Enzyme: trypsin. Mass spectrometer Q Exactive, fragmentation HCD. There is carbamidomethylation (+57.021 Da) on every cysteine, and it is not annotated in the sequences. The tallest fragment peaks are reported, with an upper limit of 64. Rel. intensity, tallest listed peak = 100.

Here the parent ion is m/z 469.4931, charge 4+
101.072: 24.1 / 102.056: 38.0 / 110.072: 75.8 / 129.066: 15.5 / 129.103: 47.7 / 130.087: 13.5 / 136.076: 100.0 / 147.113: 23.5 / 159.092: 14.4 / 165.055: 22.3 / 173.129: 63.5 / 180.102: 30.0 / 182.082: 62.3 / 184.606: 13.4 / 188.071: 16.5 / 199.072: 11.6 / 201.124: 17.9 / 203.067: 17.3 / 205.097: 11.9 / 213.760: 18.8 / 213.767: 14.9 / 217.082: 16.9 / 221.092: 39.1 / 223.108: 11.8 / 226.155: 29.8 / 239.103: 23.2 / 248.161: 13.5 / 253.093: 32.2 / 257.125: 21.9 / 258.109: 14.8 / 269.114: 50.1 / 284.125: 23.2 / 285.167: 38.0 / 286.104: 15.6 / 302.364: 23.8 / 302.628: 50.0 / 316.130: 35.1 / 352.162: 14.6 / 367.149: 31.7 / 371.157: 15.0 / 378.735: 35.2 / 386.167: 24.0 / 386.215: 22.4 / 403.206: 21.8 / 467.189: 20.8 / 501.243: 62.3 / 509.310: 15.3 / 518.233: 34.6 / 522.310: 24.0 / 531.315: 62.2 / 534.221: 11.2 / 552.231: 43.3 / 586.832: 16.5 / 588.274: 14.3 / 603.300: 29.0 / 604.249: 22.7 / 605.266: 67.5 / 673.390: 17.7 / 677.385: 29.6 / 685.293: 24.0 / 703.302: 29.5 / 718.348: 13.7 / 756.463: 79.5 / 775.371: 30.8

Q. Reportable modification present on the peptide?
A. Nope.

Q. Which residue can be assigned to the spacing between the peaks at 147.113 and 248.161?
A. The distance between the peaks is 101.048, which fits the residue mass of threonine (T), 101.048.

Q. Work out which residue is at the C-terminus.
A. Lysine, written K.

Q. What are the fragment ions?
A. 101.07 immonium Q, 102.06 immonium E, 129.10 y1-18, 130.09 y1-17, 147.11 y1, 184.61 b3-18^2+, 248.16 y2, 285.17 b2, 378.74 y7^2+, 386.22 b3, 501.24 b4, 509.31 int. PKPSV, 522.31 y10^2+, 531.32 y5, 586.83 y11^2+, 588.27 b5, 685.29 b6-18, 703.30 b6, 756.46 y7

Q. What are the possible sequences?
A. RQTDSDESSLPKPSVTK
Probability correct: 99%

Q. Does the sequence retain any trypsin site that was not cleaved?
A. Total missed: 1 (after R1).

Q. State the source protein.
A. Membrane-associated HD superfamily hydrolase (JBJ86_11815, A0AAN5PI07), residues 117 to 133 (other genes whose proteins hold it: 2).